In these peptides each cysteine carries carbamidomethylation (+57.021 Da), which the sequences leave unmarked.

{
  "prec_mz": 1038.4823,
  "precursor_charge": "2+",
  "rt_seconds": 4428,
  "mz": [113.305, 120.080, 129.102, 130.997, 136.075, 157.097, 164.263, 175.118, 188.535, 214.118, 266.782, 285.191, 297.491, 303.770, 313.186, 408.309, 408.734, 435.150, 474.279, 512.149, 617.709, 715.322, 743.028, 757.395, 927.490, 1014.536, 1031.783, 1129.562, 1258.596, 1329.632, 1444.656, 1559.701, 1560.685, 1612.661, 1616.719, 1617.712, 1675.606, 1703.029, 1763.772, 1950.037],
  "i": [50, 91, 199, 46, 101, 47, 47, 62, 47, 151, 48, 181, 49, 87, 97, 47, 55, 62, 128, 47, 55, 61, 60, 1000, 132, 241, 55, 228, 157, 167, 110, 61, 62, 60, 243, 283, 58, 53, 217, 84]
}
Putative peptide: GVGVFGDDAEDSGIPADIWR
How sure: 0.99
PTMs: none
Calculated mass: 2074.9596 Da
Explained intensity: 77%
Backbone bonds with an ion: 14 of 19
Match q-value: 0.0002
Peak annotations: 175.118 (y_1 +R), 474.279 (y_3 +IW), 757.395 (y_6 +PAD), 927.490 (y_8 +GI), 1014.536 (y_9 +S), 1129.562 (y_10 +D), 1258.596 (y_11 +E), 1329.632 (y_12 +A), 1444.656 (y_13 +D), 1559.701 (y_14 +D), 1616.719 (y_15 +G), 1763.772 (y_16 +F), 157.097 (b_2 +GV), 214.118 (b_3 +G), 313.186 (b_4 +V), 129.102 (a_2), 285.191 (a_4), 435.150 (int(FGDD)), 120.080 (imm. F), 1617.712 (y_15 13C)

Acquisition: Organism: Actinia fragacea. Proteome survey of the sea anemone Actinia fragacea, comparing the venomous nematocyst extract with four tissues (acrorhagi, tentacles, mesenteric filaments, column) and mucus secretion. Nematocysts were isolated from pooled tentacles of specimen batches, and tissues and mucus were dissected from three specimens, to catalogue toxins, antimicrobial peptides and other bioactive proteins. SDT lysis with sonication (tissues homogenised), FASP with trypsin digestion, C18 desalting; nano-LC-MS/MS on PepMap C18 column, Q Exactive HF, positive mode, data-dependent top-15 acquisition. Experimental condition: extract: SDT buffer protein extract, trypsin digest. The peptides come from proteins digested with trypsin. The measurements were made on Q Exactive HF.